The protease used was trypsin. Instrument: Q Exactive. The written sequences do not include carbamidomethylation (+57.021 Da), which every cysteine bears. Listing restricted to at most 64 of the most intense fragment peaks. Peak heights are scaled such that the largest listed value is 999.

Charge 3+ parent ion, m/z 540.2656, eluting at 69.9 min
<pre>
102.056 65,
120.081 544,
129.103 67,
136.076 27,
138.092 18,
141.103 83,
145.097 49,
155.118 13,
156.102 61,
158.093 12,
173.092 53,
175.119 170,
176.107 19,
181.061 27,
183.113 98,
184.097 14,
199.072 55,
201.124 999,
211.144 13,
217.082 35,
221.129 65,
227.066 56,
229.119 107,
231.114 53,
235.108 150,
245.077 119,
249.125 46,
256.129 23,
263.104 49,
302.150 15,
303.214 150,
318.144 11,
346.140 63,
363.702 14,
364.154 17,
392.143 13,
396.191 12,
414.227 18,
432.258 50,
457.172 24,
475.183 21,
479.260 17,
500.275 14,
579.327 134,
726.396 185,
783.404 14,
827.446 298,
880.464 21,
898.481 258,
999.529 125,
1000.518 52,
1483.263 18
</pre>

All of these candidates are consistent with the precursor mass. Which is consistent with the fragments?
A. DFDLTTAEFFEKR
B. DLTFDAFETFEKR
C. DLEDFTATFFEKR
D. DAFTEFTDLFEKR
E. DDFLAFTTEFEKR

C, peptide DLEDFTATFFEKR. The b and y ion matches total 7 for A, 5 for B, 11 for C, 4 for D and 4 for E.

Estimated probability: 0.99
Fragment matches: 102.056 = E immonium; 120.081 = F immonium; 145.097 = TA-CO internal; 158.093 = y1-NH3; 173.092 = TA internal; 175.119 = y1; 201.124 = a2; 217.082 = ED-CO internal; 221.129 = FT-CO internal; 227.066 = ED-H2O internal; 229.119 = b2; 231.114 = FT-H2O internal; 235.108 = DF-CO internal; 245.077 = ED internal; 249.125 = FT internal; 263.104 = DF internal; 303.214 = y2; 346.140 = DFT-H2O internal; 363.702 = y5 2+; 364.154 = DFT internal; 392.143 = EDF internal; 396.191 = TFF internal; 414.227 = y6 2+; 432.258 = y3; 579.327 = y4; 726.396 = y5; 827.446 = y6; 880.464 = y7-H2O; 898.481 = y7; 999.529 = y8